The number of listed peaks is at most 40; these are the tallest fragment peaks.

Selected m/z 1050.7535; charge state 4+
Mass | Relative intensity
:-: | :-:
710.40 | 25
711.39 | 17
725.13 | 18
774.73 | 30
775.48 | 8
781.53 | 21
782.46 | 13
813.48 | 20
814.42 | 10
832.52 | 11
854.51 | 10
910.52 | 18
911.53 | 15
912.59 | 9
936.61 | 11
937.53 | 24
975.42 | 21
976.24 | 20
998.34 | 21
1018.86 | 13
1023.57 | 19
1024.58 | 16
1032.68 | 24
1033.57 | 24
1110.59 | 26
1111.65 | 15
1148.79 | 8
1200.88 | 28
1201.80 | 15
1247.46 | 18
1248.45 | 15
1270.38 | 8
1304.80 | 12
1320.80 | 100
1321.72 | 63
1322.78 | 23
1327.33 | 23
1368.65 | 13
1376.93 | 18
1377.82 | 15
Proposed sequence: NPFNKPNIETGENHN(deam)GQSISNENDVKPISIEAPQ(deam)FYR (very weak); or NPFNKPNIETGENHN(deam)GQSISNEN(deam)DVKPISIEAPQFYR (very weak); or NPFNKPNIETGENHN(deam)GQSISN(deam)ENDVKPISIEAPQFYR (very weak); or NPFNKPNIETGENHN(deam)GQ(deam)SISNENDVKPISIEAPQFYR (very weak)
Fragment assignments (first sequence): 711.39 is y5 | 782.46 is y6 +A | 911.53 is y7 +E | 1024.58 is y8 +I | 1321.72 is y11 +PIS | 1247.46 is y22^2 | 1304.80 is y23^2 +N(deam) | 854.51 is b15^2 | 912.59 is y7 isotope | 1322.78 is y11 isotope

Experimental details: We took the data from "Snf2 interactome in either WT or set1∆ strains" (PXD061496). The sample under study is from Saccharomyces cerevisiae. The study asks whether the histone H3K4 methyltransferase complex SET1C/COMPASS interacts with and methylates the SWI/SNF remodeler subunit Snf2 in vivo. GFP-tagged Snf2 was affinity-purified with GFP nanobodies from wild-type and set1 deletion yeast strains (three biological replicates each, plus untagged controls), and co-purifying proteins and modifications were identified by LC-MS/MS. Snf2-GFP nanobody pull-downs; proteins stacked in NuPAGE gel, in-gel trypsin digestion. Protein digestion was performed with trypsin. Spectra were acquired on Orbitrap Fusion. Fragments were measured at unit resolution, so match them within 0.5 m/z.